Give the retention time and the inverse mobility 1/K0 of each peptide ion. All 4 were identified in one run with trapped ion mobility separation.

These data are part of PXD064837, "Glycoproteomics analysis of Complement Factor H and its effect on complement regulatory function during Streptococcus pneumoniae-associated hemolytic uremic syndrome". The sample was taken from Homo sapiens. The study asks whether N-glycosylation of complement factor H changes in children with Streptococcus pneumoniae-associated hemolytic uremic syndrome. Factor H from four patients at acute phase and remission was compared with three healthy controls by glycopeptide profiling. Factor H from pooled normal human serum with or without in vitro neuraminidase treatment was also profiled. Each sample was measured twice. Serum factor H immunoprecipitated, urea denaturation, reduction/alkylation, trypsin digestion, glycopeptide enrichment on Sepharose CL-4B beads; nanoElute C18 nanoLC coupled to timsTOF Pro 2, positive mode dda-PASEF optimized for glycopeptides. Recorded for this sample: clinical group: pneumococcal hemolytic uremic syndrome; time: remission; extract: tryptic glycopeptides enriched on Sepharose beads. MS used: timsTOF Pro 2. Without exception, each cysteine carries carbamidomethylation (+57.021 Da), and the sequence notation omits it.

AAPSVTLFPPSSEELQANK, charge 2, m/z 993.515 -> 1/K0 1.118, RT 14.1 min
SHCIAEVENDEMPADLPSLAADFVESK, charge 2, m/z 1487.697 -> 1/K0 1.351, RT 18.9 min
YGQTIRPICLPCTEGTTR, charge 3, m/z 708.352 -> 1/K0 0.888, RT 12.0 min
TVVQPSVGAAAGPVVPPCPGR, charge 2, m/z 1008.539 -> 1/K0 1.107, RT 11.7 min